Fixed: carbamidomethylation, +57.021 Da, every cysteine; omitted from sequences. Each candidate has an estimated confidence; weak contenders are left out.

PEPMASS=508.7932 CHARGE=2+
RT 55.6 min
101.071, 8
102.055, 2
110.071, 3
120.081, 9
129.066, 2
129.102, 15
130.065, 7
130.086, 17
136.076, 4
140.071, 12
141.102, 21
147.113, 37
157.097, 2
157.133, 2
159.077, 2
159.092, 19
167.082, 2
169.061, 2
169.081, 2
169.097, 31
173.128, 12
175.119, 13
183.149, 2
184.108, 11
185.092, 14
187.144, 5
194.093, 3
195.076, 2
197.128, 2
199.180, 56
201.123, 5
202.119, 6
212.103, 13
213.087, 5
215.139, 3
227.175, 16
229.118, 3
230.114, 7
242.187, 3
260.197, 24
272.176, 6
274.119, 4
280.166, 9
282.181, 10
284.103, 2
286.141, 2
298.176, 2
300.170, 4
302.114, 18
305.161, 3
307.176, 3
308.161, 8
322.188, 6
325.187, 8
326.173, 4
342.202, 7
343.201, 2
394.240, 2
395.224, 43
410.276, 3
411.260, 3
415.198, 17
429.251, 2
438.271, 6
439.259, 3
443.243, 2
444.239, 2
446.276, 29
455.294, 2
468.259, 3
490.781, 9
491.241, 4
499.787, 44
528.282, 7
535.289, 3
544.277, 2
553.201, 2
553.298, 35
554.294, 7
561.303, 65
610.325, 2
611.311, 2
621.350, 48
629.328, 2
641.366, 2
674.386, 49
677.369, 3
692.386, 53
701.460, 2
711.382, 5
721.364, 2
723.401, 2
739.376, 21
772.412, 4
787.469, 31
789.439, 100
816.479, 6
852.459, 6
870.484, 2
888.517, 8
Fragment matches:
147.113 y1+ +K
260.197 y2+ +L
446.276 y3+ +W
561.303 y4+ +N[+0.9840]
674.386 y5+ +I
787.469 y6+ +L
394.240 y6++
888.517 y7+ +T
230.114 b2+ +QT
343.201 b3+ +L
129.102 y1-H2O+
130.086 y1-NH3+
242.187 y2-H2O+
429.251 y3-NH3+
544.277 y4-NH3+
212.103 b2-H2O+
213.087 b2-NH3+
325.187 b3-H2O+
326.173 b3-NH3+
438.271 b4-H2O+
439.259 b4-NH3+
553.298 b5-H2O+
739.376 b6-H2O+
852.459 b7-H2O+
101.071 a1+
202.119 a2+
499.787 prec-H2O++
342.202 internal LIN[+0.9840]
415.198 internal IN[+0.9840]W
528.282 internal LIN[+0.9840]W
159.092 Imm-W
Best hit: QTLIN[+0.9840]WLK (99%)
Elemental formula: C48H77N11O13 | Backbone bonds with an ion: 7 of 7 | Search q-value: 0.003 | Measured neutral mass: 1015.572 Da

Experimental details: Protein cleavage by trypsin. For these measurements the instrument was Orbitrap Fusion Lumos.